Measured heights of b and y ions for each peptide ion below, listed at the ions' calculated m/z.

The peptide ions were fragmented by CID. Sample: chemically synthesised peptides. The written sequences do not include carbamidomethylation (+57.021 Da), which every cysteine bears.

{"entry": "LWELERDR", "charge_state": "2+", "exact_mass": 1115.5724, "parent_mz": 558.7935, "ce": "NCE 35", "mz_values": [942.468, 344.690, 671.340, 175.119, 502.251, 300.171, 429.213, 446.247, 817.416, 409.212, 542.297, 290.146, 688.374, 827.441, 414.224, 575.290, 288.148, 1003.496], "intensity_values": [100.00, 28.93, 25.44, 25.12, 24.61, 24.44, 21.33, 9.24, 7.87, 7.84, 6.96, 6.08, 5.66, 5.56, 2.45, 1.62, 0.83, 0.70], "ion": ["b(7)", "y(5)(2+)", "b(5)", "y(1)", "y(7)(2+)", "b(2)", "b(3)", "y(3)", "y(6)", "y(6)(2+)", "b(4)", "y(2)", "y(5)", "b(6)", "b(6)(2+)", "y(4)", "y(4)(2+)", "y(7)"]}

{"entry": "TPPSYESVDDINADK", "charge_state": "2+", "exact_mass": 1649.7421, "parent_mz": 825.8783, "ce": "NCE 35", "mz_values": [726.828, 775.354, 1452.649, 976.426, 976.458, 1105.501, 675.298, 675.331, 790.358, 1268.564, 560.304, 1355.596, 889.426, 1091.453, 861.399, 447.220, 546.256, 1204.537, 762.330, 1504.644, 333.177, 383.193, 1389.617, 262.140, 445.217, 296.160, 1318.580, 634.786, 678.302, 1549.702, 395.682, 553.254], "intensity_values": [100.00, 75.34, 67.53, 45.68, 45.68, 28.05, 25.42, 25.42, 23.45, 14.76, 14.00, 10.61, 10.44, 9.37, 7.67, 7.64, 6.95, 6.87, 4.14, 4.08, 2.94, 2.23, 2.07, 1.37, 1.12, 1.02, 0.99, 0.35, 0.23, 0.17, 0.10, 0.09], "ion": ["y(13)(2+)", "y(14)(2+)", "y(13)", "b(9)", "y(9)", "y(10)", "b(6)", "y(6)", "y(7)", "y(11)", "y(5)", "y(12)", "y(8)", "b(10)", "b(8)", "y(4)", "b(5)", "b(11)", "b(7)", "b(14)", "y(3)", "b(4)", "b(13)", "y(2)", "y(8)(2+)", "b(3)", "b(12)", "y(11)(2+)", "y(12)(2+)", "y(14)", "y(7)(2+)", "y(10)(2+)"]}

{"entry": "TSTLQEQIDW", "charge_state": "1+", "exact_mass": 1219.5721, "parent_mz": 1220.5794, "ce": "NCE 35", "mz_values": [901.463, 1016.490, 788.378, 660.320, 818.368, 1032.500, 690.309, 561.267, 931.452, 531.277, 433.208, 403.219, 1119.532], "intensity_values": [100.00, 87.35, 36.77, 12.56, 11.41, 8.38, 8.04, 6.77, 6.50, 5.95, 2.02, 1.38, 0.33], "ion": ["b(8)", "b(9)", "b(7)", "b(6)", "y(6)", "y(8)", "y(5)", "y(4)", "y(7)", "b(5)", "y(3)", "b(4)", "y(9)"]}

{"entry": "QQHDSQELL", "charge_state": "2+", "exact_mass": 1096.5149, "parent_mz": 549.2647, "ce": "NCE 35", "mz_values": [483.717, 427.175, 853.344, 245.186, 724.301, 485.235, 966.428, 374.229, 509.210, 362.654, 596.242, 502.287, 394.183, 589.319, 841.405, 257.124, 704.346, 421.206, 298.625, 255.109], "intensity_values": [100.00, 25.02, 15.76, 9.73, 3.94, 3.34, 3.23, 2.29, 2.10, 1.84, 1.83, 1.31, 1.11, 0.87, 0.51, 0.42, 0.33, 0.28, 0.14, 0.11], "ion": ["b(8)(2+)", "b(7)(2+)", "b(7)", "y(2)", "b(6)", "y(8)(2+)", "b(8)", "y(3)", "b(4)", "b(6)(2+)", "b(5)", "y(4)", "b(3)", "y(5)", "y(7)", "b(2)", "y(6)", "y(7)(2+)", "b(5)(2+)", "b(4)(2+)"]}

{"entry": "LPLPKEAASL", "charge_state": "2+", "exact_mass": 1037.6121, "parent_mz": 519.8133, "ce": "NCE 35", "mz_values": [715.398, 463.271, 211.144, 828.483, 820.493, 414.745, 324.228, 219.134, 454.266, 907.525, 925.535, 358.203, 749.456, 618.346, 490.251, 410.750, 678.419, 421.281, 549.376, 290.171, 361.208, 375.231, 275.192], "intensity_values": [100.00, 83.25, 27.64, 25.51, 20.43, 20.41, 19.04, 12.32, 11.70, 7.41, 7.17, 4.45, 3.25, 3.20, 2.47, 2.02, 1.71, 1.69, 1.14, 1.12, 0.92, 0.75, 0.04], "ion": ["y(7)", "y(9)(2+)", "b(2)", "y(8)", "b(8)", "y(8)(2+)", "b(3)", "y(2)", "b(9)(2+)", "b(9)", "y(9)", "y(7)(2+)", "b(7)", "y(6)", "y(5)", "b(8)(2+)", "b(6)", "b(4)", "b(5)", "y(3)", "y(4)", "b(7)(2+)", "b(5)(2+)"]}

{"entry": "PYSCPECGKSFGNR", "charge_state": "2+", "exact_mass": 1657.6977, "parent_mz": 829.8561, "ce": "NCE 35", "mz_values": [1151.526, 699.798, 580.284, 781.330, 925.431, 656.282, 765.400, 576.267, 1079.428, 1398.589, 1311.557, 508.186, 493.252, 1054.474, 348.155, 346.183, 734.281, 708.379, 1313.529, 261.123, 1484.593, 894.312, 1166.460, 463.219, 657.268, 951.333, 1561.652, 1370.550, 527.740, 605.239, 383.204, 742.800, 289.162, 685.779, 540.218], "intensity_values": [100.00, 64.89, 28.56, 27.69, 22.46, 20.12, 18.40, 17.00, 13.28, 12.43, 10.78, 9.77, 8.09, 5.89, 5.78, 5.08, 4.73, 4.57, 4.35, 4.02, 2.96, 2.57, 2.29, 2.28, 1.64, 1.12, 0.98, 0.96, 0.90, 0.85, 0.57, 0.50, 0.49, 0.23, 0.17], "ion": ["y(10)", "y(12)(2+)", "y(5)", "y(13)(2+)", "y(8)", "y(11)(2+)", "y(7)", "y(10)(2+)", "b(9)", "y(12)", "y(11)", "b(4)", "y(4)", "y(9)", "b(3)", "y(3)", "b(6)", "y(6)", "b(11)", "b(2)", "b(13)", "b(7)", "b(10)", "y(8)(2+)", "b(11)(2+)", "b(8)", "y(13)", "b(12)", "y(9)(2+)", "b(5)", "y(7)(2+)", "b(13)(2+)", "y(2)", "b(12)(2+)", "b(9)(2+)"]}

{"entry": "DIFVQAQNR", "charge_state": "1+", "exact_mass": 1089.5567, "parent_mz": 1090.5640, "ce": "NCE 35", "mz_values": [975.537, 674.351, 376.187, 862.453, 488.258, 475.255, 715.385, 616.316, 603.314, 802.409, 417.220, 916.452], "intensity_values": [100.00, 3.72, 3.41, 3.38, 2.42, 1.81, 1.78, 1.30, 1.01, 0.98, 0.80, 0.78], "ion": ["y(8)", "b(6)", "b(3)", "y(7)", "y(4)", "b(4)", "y(6)", "y(5)", "b(5)", "b(7)", "y(3)", "b(8)"]}

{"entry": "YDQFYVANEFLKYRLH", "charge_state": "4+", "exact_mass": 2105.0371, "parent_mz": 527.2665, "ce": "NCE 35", "mz_values": [695.385, 645.851, 610.333, 717.288, 463.926, 430.903, 554.225, 648.332, 816.356, 776.917, 407.156, 407.224, 488.790, 850.451, 518.281, 553.311, 650.996, 279.098, 425.262, 716.420, 588.325, 887.393, 415.256, 269.161, 613.302, 829.504, 156.077, 326.196, 976.573, 294.666, 369.210, 1001.436, 759.867, 277.173, 1105.615, 1130.479, 1277.547, 919.449, 213.135, 1219.658, 914.481, 841.398], "intensity_values": [100.00, 99.61, 46.95, 39.89, 33.13, 27.76, 27.05, 10.80, 10.80, 10.56, 9.62, 9.62, 5.23, 4.92, 4.31, 4.00, 3.73, 3.70, 3.36, 2.06, 1.48, 0.72, 0.71, 0.49, 0.48, 0.45, 0.43, 0.34, 0.24, 0.20, 0.19, 0.15, 0.12, 0.12, 0.07, 0.06, 0.05, 0.03, 0.02, 0.02, 0.01, 0.01], "ion": ["y(11)(2+)", "y(10)(2+)", "y(9)(2+)", "b(5)", "y(11)(3+)", "y(10)(3+)", "b(4)", "y(15)(3+)", "b(6)", "y(12)(2+)", "b(3)", "y(9)(3+)", "y(7)(2+)", "y(13)(2+)", "y(12)(3+)", "y(8)(2+)", "b(15)(3+)", "b(2)", "y(3)", "y(5)", "y(4)", "b(7)", "y(6)(2+)", "y(2)", "b(14)(3+)", "y(6)", "y(1)", "y(7)(3+)", "y(7)", "y(4)(2+)", "y(8)(3+)", "b(8)", "b(12)(2+)", "y(6)(3+)", "y(8)", "b(9)", "b(10)", "b(14)(2+)", "y(3)(2+)", "y(9)", "y(14)(2+)", "b(13)(2+)"]}

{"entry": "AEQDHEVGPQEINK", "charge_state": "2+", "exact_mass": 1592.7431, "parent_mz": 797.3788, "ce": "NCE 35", "mz_values": [785.415, 809.342, 710.274, 884.484, 1333.602, 866.364, 1013.526, 1220.518, 728.394, 1150.585, 575.796, 1091.475, 581.231, 697.339, 261.156, 610.763, 1265.612, 1447.645, 503.282, 374.240, 667.305, 761.860, 633.310, 546.241, 444.173, 724.326, 1393.671, 963.417, 329.146, 507.267, 631.341, 482.212, 393.211, 405.175, 433.686], "intensity_values": [100.00, 60.60, 60.40, 52.10, 37.74, 32.08, 31.25, 30.57, 28.74, 24.55, 17.22, 17.18, 17.14, 13.85, 11.35, 11.16, 10.20, 9.78, 9.03, 8.65, 4.68, 4.29, 4.00, 3.47, 3.26, 3.10, 1.75, 1.43, 1.35, 1.22, 0.97, 0.84, 0.60, 0.09, 0.07], "ion": ["y(7)", "b(7)", "b(6)", "y(8)", "b(12)", "b(8)", "y(9)", "b(11)", "y(6)", "y(10)", "y(10)(2+)", "b(10)", "b(5)", "y(12)(2+)", "y(2)", "b(11)(2+)", "y(11)", "b(13)", "y(4)", "y(3)", "b(12)(2+)", "y(13)(2+)", "y(11)(2+)", "b(10)(2+)", "b(4)", "b(13)(2+)", "y(12)", "b(9)", "b(3)", "y(9)(2+)", "y(5)", "b(9)(2+)", "y(7)(2+)", "b(7)(2+)", "b(8)(2+)"]}

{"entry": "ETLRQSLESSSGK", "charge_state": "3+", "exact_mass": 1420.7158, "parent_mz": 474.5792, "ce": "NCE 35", "mz_values": [594.273, 465.230, 397.698, 596.320, 707.357, 414.732, 461.727, 378.198, 354.182, 539.778, 297.640, 291.166, 794.389, 233.119, 204.134, 522.770, 638.312, 715.373, 646.844, 922.448, 231.098, 500.283, 358.190, 250.645, 628.341, 344.182, 828.457, 147.113], "intensity_values": [100.00, 55.27, 33.57, 14.01, 13.06, 9.94, 8.76, 8.47, 8.44, 6.94, 6.04, 3.99, 2.74, 2.06, 2.00, 1.83, 1.57, 1.34, 1.09, 1.07, 0.94, 0.93, 0.81, 0.76, 0.72, 0.55, 0.54, 0.54], "ion": ["y(6)", "y(5)", "y(8)(2+)", "y(11)(2+)", "y(7)", "b(7)(2+)", "y(9)(2+)", "y(4)", "y(7)(2+)", "y(10)(2+)", "y(6)(2+)", "y(3)", "y(8)", "y(5)(2+)", "y(2)", "b(9)(2+)", "b(12)(2+)", "b(6)", "y(12)(2+)", "y(9)", "b(2)", "b(4)", "b(6)(2+)", "b(4)(2+)", "b(5)", "b(3)", "b(7)", "y(1)"]}